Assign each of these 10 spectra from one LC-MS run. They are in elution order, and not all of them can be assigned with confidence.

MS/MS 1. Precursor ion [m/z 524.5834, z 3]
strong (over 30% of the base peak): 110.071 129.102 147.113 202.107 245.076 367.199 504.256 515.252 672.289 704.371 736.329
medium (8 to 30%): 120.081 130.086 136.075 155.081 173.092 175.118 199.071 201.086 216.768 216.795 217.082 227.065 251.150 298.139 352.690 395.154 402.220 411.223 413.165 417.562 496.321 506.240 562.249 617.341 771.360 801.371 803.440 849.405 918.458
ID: [Delta:H(2)C(2)]-DKYEPAAVSEHGDK
Probability: 0.25
Matched peaks:
147.113  y1
672.289  y6
771.360  y7
562.249  b4
801.371  b7
129.102  y1-H2O
130.086  y1-NH3
110.071  imm(H)
136.075  imm(Y)

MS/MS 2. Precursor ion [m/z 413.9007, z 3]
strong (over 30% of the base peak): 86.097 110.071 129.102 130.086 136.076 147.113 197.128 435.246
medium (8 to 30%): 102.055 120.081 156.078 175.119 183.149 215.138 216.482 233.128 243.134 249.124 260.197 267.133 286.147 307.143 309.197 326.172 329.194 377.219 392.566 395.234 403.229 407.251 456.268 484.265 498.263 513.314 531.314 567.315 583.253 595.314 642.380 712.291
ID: [Acetyl]-RVHPISTM[Oxidation]IK
Probability: 0.35
Matched peaks:
147.113  y1
260.197  y2
595.314  y5
403.229  y7(2+)
435.246  b3
129.102  y1-H2O
130.086  y1-NH3
531.314  y5-CH4SO
407.251  a3
392.566  precursor-CH4SO(3+)
86.097  imm(L/I)
110.071  imm(H)

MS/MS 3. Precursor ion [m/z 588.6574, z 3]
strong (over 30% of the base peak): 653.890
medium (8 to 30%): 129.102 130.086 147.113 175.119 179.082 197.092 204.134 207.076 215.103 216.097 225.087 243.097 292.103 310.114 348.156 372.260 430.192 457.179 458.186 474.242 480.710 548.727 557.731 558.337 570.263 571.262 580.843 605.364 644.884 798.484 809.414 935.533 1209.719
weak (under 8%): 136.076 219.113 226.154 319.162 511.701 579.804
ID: [Acetyl]-EATNPPIIQEEKPKK
Probability: 0.30
Matched peaks:
147.113  y1
372.260  y3
1209.719  y10
605.364  y10(2+)
653.890  y11(2+)
243.097  b2
458.186  b4
129.102  y1-H2O
130.086  y1-NH3
644.884  y11-H2O(2+)
225.087  b2-H2O
215.103  a2
430.192  a4
216.097  int. TN
226.154  int. KP

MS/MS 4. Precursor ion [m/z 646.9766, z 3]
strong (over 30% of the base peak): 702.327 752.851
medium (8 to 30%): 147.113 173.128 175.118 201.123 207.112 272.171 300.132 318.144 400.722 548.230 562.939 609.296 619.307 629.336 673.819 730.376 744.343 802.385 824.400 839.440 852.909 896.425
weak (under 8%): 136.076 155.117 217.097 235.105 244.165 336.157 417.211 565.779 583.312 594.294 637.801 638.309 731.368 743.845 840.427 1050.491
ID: FSTVTGESGSADTVRD[Carbamidomethyl]PR
Probability: 0.65
Not ruled out: FSTVTGESGSAD[Carbamidomethyl]TVRDPR (prob. 0.05)
Matched peaks for the leading candidate:
175.118  y1
272.171  y2
400.722  y6(2+)
565.779  y10(2+)
609.296  y11(2+)
673.819  y12(2+)
702.327  y13(2+)
752.851  y14(2+)
802.385  y15(2+)
852.909  y16(2+)
896.425  y17(2+)
235.105  b2
336.157  b3
743.845  y14-H2O(2+)
744.343  y14-NH3(2+)
217.097  b2-H2O
318.144  b3-H2O
417.211  b4-H2O
207.112  a2
173.128  int. TV-CO
201.123  int. TV

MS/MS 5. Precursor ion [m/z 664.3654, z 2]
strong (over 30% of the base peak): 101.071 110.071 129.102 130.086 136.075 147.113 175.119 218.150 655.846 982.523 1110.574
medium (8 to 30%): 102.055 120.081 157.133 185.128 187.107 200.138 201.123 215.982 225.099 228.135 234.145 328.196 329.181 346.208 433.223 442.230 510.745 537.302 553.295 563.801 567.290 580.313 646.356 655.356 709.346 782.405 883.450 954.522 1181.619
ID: [Delta:H(2)C(2)]-LDRLEETVQAK
Probability: 0.75
Matched peaks:
147.113  y1
218.150  y2
346.208  y3
537.302  y9(2+)
782.405  b6
883.450  b7
442.230  b7(2+)
982.523  b8
1110.574  b9
1181.619  b10
129.102  y1-H2O
130.086  y1-NH3
200.138  y2-H2O
201.123  y2-NH3
328.196  y3-H2O
329.181  y3-NH3
433.223  b7-H2O(2+)
954.522  a8
655.356  precursor-H2O(2+)
655.846  precursor-NH3(2+)
228.135  int. VQ
101.071  imm(Q)
102.055  imm(E)

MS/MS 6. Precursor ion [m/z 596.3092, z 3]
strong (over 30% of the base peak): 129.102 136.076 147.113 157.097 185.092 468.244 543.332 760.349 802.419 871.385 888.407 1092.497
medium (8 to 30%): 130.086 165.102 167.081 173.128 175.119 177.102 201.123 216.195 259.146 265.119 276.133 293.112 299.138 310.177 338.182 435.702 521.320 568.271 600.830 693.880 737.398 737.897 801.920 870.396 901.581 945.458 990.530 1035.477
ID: [Acetyl]-AAESSVAPSREELLGTK
Probability: 0.35
Matched peaks:
147.113  y1
600.830  y11(2+)
693.880  y13(2+)
737.398  y14(2+)
801.920  y15(2+)
185.092  b2
129.102  y1-H2O
130.086  y1-NH3
201.123  y4-NH3(2+)
167.081  b2-H2O
157.097  a2
737.897  y14(2+) isotope
802.419  y15(2+) isotope

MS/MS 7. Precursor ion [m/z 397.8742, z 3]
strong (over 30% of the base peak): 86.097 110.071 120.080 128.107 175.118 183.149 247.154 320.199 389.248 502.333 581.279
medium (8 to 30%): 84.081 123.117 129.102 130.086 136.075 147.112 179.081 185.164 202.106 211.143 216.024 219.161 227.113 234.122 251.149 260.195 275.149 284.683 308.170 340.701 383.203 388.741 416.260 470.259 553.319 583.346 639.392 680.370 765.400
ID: PIDTPDHLQR
Probability: 0.65
Matched peaks:
175.118  y1
416.260  y3
553.319  y4
765.400  y6
383.203  y6(2+)
211.143  b2
183.149  a2
86.097  imm(L/I)
110.071  imm(H)

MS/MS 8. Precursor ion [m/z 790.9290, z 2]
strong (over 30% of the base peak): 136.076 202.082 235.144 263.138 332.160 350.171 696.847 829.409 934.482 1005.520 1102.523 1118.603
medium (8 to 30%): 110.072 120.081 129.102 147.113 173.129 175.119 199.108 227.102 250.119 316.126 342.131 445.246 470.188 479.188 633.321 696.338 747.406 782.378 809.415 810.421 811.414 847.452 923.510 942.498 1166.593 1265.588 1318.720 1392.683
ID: VYSILASTLKD[Carbamidomethyl]EGK
Probability: 0.35
Not ruled out: VYSILASTLKDE[Carbamidomethyl]GK (prob. 0.25); VYSILASTLK[Carbamidomethyl]DEGK (prob. 0.10)
Matched peaks for the leading candidate:
147.113  y1
633.321  y5
847.452  y7
934.482  y8
1005.520  y9
1118.603  y10
1318.720  y12
263.138  b2
350.171  b3
129.102  y1-H2O
332.160  b3-H2O
445.246  b4-H2O
235.144  a2
136.076  imm(Y)

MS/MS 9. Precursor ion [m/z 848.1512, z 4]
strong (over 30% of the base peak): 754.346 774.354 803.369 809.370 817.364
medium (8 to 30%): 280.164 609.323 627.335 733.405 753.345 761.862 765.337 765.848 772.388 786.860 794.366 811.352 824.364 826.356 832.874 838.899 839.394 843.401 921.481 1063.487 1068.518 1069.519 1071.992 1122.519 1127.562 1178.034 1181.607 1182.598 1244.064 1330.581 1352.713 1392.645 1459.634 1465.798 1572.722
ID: [Acetyl]-LSSPVTYIDQTDDNIIIETLNHEHYEC[Carbamidomethyl]K
Probability: 0.30
Matched peaks:
1330.581  y10
1459.634  y11
1572.722  y12
786.860  y12(2+)
843.401  y13(2+)
1071.992  y17(2+)
1122.519  y18(2+)
1244.064  y20(2+)
627.335  b6
1063.487  y17-NH3(2+)
1178.034  y19-NH3(2+)
609.323  b6-H2O
772.388  b7-H2O

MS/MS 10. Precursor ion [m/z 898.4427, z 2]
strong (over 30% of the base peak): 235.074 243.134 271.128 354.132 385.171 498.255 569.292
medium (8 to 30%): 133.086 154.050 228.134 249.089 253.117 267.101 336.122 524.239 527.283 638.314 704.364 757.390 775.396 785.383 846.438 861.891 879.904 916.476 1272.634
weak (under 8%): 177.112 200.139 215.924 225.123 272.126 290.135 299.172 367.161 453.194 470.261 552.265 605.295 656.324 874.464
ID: [Acetyl]-DINLASFIEQVAVSM[Oxidation]T
Probability: 0.85
Formula: C78H126N18O28S
Theoretical neutral mass: 1794.8710 Da
Backbone bonds with an ion: 9 of 15
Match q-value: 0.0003
Order not shown by the fragments: D1-I2, F7-I8, E9-V11, A12-V13, M15-T16
Matched peaks:
267.101  y2
354.132  y3
524.239  y5
271.128  b2
385.171  b3
498.255  b4
569.292  b5
656.324  b6
916.476  b8
1272.634  b11
249.089  y2-H2O
290.135  y3-CH4SO
336.122  y3-H2O
605.295  y6-H2O
253.117  b2-H2O
367.161  b3-H2O
552.265  b5-NH3
638.314  b6-H2O
785.383  b7-H2O
243.134  a2
470.261  a4
200.139  int. IN-CO
228.134  int. IN
235.074  int. SM[Oxidation]
299.172  int. NLA

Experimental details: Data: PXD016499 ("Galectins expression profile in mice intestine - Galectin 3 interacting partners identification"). The sample was taken from Mus musculus. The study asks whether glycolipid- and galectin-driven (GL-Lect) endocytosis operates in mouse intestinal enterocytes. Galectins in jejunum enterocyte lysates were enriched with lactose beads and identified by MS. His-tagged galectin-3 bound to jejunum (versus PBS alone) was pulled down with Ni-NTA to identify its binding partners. Conditions of this sample: strain: C57BL/6; material: jejunum enterocytes. For digestion, trypsin was used. MS/MS fragmentation: HCD.